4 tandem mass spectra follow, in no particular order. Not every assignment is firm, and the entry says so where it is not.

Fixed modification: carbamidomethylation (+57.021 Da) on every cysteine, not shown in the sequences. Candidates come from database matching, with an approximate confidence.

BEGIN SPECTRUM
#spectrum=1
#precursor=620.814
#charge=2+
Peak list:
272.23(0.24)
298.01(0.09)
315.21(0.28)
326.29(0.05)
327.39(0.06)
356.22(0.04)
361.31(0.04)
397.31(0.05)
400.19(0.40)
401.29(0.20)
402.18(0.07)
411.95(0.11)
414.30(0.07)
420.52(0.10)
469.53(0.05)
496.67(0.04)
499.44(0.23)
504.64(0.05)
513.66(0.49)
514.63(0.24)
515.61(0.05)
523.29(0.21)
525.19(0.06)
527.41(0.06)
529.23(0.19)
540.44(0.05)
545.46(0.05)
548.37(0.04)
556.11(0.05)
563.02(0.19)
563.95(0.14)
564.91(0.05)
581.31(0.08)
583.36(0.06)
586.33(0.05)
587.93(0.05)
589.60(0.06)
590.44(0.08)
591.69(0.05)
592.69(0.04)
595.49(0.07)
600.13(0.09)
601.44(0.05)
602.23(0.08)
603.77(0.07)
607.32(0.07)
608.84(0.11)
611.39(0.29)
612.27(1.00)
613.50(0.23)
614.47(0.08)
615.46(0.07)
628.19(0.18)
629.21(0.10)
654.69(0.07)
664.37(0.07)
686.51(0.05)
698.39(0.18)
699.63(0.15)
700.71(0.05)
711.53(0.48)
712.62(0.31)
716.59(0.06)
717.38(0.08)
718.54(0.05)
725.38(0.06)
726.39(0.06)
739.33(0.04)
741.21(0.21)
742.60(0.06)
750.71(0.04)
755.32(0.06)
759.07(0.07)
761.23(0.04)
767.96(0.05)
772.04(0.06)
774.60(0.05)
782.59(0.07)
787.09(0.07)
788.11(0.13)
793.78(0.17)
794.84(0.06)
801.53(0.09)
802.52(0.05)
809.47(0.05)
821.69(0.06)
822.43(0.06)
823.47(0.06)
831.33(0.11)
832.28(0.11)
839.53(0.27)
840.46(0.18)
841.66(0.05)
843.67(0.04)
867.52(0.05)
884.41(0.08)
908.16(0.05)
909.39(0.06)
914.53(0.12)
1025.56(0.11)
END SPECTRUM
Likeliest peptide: DREIN(deam)S(ph)LRR isolated at M+1
Reliability: fair
Other candidates: none found
What each peak is:
| m/z | ion |
|---|---|
| 839.53 | y6 |
| 272.23 | b2 |
| 401.29 | b3 |
| 563.02 | y8++ |
| 840.46 | y6 M+1 |
| 698.39 | b6-H3PO4 |
| 420.52 | y6++ |
| 402.18 | b3 M+1 |
| 726.39 | y5 |
| 909.39 | b7 |

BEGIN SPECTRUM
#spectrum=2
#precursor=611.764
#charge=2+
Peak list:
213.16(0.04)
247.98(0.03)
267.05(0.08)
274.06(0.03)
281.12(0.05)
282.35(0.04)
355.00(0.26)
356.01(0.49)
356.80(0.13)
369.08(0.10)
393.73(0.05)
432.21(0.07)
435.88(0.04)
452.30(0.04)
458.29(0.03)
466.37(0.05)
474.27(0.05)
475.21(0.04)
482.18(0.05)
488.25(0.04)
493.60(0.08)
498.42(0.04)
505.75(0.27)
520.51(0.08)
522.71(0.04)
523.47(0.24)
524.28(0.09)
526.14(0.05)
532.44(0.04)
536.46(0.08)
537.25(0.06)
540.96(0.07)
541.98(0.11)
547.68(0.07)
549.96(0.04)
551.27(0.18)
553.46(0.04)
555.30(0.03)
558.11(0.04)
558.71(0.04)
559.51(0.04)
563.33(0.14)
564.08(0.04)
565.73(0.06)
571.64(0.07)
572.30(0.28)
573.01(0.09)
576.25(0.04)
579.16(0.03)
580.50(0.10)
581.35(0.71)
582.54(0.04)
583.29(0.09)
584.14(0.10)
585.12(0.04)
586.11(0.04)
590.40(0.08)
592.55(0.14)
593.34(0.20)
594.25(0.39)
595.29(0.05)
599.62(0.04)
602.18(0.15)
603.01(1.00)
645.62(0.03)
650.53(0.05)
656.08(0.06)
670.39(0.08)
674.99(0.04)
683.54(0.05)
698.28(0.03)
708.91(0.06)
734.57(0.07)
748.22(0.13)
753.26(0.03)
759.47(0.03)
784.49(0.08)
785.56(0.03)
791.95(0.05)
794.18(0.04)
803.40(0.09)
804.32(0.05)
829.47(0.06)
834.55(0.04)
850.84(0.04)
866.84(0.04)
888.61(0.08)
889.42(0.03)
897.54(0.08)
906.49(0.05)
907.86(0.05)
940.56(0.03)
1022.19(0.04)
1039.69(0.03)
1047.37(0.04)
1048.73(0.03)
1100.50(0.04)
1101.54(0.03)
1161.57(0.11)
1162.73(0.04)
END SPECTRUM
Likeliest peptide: S(ph)LLERWT(ph)R isolated at M+2
Reliability: fair
Other candidates: none found
What each peak is:
| m/z | ion |
|---|---|
| 581.35 | b5-H3PO4 |
| 356.01 | y2 |
| 541.98 | y3 |
| 281.12 | b2 |
| 582.54 | b5-H3PO4 M+1 |
| 698.28 | y4 |

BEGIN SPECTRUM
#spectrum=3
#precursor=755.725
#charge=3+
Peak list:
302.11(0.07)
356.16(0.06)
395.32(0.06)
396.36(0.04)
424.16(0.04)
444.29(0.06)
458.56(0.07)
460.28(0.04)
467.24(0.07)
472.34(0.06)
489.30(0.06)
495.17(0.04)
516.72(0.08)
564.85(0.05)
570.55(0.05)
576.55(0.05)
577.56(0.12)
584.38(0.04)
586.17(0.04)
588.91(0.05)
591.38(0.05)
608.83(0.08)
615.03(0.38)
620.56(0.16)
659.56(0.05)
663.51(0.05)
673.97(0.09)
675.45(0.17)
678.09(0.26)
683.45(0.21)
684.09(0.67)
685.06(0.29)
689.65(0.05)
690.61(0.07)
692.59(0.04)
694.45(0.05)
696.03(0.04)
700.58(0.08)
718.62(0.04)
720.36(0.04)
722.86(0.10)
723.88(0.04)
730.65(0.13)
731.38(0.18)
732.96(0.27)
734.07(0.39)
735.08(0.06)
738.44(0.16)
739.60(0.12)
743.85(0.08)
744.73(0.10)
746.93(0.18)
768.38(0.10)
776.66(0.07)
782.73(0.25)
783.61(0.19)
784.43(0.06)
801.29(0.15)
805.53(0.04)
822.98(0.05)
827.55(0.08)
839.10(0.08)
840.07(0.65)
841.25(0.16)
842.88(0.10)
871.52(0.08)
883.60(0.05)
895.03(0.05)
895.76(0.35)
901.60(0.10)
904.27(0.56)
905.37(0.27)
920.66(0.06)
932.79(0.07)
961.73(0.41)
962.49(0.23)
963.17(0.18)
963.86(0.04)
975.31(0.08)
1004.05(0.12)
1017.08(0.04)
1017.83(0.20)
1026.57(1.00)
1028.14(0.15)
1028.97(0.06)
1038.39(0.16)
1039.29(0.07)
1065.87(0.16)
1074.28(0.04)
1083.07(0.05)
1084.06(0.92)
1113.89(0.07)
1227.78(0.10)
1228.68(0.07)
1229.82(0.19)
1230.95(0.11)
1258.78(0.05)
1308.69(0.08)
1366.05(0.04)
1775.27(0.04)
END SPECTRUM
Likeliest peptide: RGKNARVKT(ph)HPVS(ph)WKRGK
Reliability: firm
Other candidates: none found
What each peak is:
| m/z | ion |
|---|---|
| 1026.57 | y16++ |
| 904.27 | b15-H3PO4++ |
| 615.03 | b10++ |
| 782.73 | b7 or y12-H2O++ |
| 683.45 | b6 |
| 1017.83 | y16-H2O++ |
| 1227.78 | b11-H3PO4 |
| 1308.69 | b11-NH3 |
| 663.51 | b11++ |

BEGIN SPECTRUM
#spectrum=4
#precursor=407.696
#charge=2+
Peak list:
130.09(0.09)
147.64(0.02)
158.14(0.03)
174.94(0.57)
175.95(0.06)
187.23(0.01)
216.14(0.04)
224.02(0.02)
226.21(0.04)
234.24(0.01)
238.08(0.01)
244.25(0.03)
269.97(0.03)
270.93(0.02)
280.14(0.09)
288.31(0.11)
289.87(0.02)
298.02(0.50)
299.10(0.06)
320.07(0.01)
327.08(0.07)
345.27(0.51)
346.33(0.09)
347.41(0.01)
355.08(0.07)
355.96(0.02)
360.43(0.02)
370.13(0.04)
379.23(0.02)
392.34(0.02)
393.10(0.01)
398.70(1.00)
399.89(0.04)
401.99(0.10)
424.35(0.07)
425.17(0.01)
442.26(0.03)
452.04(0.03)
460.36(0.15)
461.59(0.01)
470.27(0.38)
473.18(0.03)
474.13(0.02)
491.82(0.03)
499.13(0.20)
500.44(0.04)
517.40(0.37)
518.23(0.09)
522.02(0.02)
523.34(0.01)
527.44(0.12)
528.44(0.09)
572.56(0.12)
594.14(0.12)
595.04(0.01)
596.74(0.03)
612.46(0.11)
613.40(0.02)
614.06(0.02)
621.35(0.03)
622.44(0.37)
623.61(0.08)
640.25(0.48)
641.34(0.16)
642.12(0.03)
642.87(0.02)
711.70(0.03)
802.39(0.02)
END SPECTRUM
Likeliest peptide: S(ph)SSKGLR
Reliability: tentative
Other candidates: SSS(ph)KGLR (speculative); SS(ph)SKGLR (speculative)
Same sequence; the site is what is uncertain.
What each peak is for the leading candidate:
| m/z | ion |
|---|---|
| 398.70 | precursor-H2O++ |
| 174.94 | y1 |
| 345.27 | y3 |
| 640.25 | b6 |
| 470.27 | b4 |
| 622.44 | b6-H2O |
| 641.34 | b6 M+1 |
| 527.44 | b5 |
| 288.31 | y2 |
| 623.61 | b6-H2O M+1 |
| 442.26 | a4 |
| 244.25 | b3-H3PO4 |
| 158.14 | y1-NH3 |

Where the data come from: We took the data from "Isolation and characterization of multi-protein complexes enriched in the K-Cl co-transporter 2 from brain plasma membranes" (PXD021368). The sample was taken from Mus musculus. Kcc2-containing protein complexes were affinity purified from mouse forebrain plasma membranes and resolved by BN-PAGE into 300, 600 and 800 kDa bands. Bands were analysed by label-free LC-MS/MS against IgG control IPs to find Kcc2-associated proteins. A separate SDS-PAGE band was used to map Kcc2 phosphorylation sites. Plasma membrane fraction, Kcc2 antibody or IgG immunoprecipitation on Protein G beads, BN-PAGE or SDS-PAGE, in-gel trypsin digestion, nano C18 reverse-phase LC-MS/MS on LTQ Orbitrap Velos. Spectra were acquired on LTQ Orbitrap Velos. Fragment tolerance: 0.5 m/z.